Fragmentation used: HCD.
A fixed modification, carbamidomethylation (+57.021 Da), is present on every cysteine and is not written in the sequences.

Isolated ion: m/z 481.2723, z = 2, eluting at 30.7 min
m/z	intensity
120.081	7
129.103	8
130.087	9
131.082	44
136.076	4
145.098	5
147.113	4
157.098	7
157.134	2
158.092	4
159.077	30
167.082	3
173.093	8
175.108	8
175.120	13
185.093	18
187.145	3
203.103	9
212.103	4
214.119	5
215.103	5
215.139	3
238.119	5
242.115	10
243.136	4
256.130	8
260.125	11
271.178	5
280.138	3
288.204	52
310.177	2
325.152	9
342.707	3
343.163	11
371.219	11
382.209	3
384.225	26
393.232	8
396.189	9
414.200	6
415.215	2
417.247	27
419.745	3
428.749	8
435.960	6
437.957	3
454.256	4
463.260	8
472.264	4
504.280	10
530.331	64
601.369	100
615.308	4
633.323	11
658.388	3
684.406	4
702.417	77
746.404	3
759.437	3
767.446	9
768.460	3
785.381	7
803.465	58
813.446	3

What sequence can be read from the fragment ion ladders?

From precursor m/z 481.2723 and charge 2+, the neutral mass comes to 960.530 Da.

y series, C-terminal end first, starting from the mass of water plus a proton (19.018):
y1 175.120: +156.102 = R
y2 288.204: +113.084 = L/I
y3 417.247: +129.043 = E
y4 530.331: +113.084 = L/I
y5 601.369: +71.038 = A
y6 702.417: +101.048 = T
y7 803.465: +101.048 = T
Step from the last y ion to MH+: 158.07 = tentatively A + S, or G + T, order unknown

The b ladder begins at 1.007 (a proton) and is read from the N-terminus:
b2 159.077: +158.070 = tentatively A + S, or G + T, order unknown
b3 260.125: +101.048 = T

Putting the steps together: (158.070 Da)TTALELR. This is not a full sequence. Each L may be isoleucine.

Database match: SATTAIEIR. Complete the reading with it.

158.070 = SA (calculated 158.069)
Total: 960.524 Da calculated, 960.530 Da from the precursor.

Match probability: 0.99
Peaks accounted for: y(1) at 175.120, y(2) at 288.204, y(3) at 417.247, y(4) at 530.331, y(5) at 601.369, y(6) at 702.417, y(7) at 803.465, b(2) at 159.077, b(3) at 260.125, y(1)-NH3 at 158.092, y(2)-NH3 at 271.178, y(6)-H2O at 684.406, y(6)-H2O++ at 342.707, y(7)-H2O++ at 393.232, y(8)-H2O++ at 428.749, b(3)-H2O at 242.115, b(4)-H2O at 343.163, b(5)-H2O at 414.200, a(2) at 131.082, parent-H2O++ at 472.264, AT-CO internal at 145.098, AT internal at 173.093, TT-CO internal at 175.108, TT-H2O internal at 185.093, TT internal at 203.103, IE-CO internal at 215.139, IE internal at 243.136